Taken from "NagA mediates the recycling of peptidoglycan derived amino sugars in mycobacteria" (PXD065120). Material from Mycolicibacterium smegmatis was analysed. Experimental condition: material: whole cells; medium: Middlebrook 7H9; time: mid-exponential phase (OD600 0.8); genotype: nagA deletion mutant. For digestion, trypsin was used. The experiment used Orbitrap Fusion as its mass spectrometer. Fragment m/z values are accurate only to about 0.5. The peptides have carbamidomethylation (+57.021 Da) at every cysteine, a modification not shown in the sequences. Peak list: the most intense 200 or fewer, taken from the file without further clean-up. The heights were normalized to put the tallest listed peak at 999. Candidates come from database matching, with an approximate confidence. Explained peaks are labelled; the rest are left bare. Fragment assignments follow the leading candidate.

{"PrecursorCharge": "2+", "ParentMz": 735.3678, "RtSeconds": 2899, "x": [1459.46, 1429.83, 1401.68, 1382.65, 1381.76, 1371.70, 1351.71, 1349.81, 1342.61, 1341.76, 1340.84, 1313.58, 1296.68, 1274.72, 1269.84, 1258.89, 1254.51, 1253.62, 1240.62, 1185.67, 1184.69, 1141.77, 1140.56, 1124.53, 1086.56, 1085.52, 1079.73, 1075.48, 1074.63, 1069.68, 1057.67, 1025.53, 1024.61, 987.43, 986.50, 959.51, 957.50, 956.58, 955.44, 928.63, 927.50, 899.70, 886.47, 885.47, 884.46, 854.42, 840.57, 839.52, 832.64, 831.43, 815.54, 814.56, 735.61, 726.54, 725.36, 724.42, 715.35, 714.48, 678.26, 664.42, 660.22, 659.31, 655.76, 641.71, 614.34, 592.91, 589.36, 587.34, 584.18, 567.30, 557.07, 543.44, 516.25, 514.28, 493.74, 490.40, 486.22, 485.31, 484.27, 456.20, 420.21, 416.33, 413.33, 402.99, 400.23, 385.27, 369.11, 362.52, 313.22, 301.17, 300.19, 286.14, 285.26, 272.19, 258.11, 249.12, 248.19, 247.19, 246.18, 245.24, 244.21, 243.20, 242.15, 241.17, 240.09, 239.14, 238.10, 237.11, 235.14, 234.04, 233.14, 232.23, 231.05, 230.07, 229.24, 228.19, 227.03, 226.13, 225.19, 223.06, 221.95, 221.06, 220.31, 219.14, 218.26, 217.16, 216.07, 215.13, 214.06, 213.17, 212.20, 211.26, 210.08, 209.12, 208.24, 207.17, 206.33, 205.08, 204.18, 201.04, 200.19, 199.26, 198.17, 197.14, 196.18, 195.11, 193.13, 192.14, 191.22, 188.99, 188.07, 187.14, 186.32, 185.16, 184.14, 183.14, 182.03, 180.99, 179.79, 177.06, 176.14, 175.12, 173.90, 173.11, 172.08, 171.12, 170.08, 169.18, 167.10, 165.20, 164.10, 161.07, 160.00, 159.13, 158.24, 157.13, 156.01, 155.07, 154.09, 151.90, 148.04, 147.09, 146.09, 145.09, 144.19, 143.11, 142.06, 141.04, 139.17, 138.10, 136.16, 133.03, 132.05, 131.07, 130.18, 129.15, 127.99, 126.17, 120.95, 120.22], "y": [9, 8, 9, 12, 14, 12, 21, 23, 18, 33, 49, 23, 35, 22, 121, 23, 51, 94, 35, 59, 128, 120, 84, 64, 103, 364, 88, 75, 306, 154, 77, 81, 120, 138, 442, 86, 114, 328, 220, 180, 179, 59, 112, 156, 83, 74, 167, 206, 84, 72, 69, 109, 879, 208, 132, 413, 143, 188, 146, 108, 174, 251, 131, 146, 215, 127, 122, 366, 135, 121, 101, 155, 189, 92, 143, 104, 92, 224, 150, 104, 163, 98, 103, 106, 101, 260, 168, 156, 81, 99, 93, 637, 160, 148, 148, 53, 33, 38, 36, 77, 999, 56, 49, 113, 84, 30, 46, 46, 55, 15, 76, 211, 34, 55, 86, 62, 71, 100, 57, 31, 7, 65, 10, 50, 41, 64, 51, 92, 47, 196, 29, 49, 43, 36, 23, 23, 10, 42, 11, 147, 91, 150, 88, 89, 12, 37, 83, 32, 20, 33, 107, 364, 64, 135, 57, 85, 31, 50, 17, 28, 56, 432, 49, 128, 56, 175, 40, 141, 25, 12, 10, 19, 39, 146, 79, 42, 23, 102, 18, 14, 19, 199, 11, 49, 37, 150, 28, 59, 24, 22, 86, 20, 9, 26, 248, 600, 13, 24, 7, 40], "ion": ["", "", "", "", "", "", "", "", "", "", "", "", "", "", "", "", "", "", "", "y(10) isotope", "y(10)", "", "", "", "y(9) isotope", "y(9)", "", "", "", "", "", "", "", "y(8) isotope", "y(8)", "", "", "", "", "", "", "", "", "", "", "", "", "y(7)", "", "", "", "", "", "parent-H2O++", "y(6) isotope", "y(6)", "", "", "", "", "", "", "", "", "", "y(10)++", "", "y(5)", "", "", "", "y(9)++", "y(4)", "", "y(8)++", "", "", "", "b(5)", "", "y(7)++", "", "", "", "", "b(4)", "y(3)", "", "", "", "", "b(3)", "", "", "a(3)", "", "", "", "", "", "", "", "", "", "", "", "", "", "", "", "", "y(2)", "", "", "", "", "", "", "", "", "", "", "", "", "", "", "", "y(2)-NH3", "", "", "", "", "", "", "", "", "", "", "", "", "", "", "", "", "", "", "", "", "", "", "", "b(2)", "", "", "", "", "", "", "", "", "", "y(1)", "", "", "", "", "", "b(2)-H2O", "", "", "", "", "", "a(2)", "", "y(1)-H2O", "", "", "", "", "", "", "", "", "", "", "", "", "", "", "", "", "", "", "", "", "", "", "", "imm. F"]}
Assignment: DAVVVFDHAFHGR [99%]
Molecular formula: C67H96N20O18 | Calculated monoisotopic mass: 1468.7211 Da | Precursor mass error: -0.1 ppm | Matched intensity: 29% | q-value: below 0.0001 | Source protein: (S)-3-amino-2-methylpropionate transaminase (gabT, A0R6V5) | Residues: 151-163 | Organism: Mycolicibacterium smegmatis | Measured neutral mass: 1468.721 Da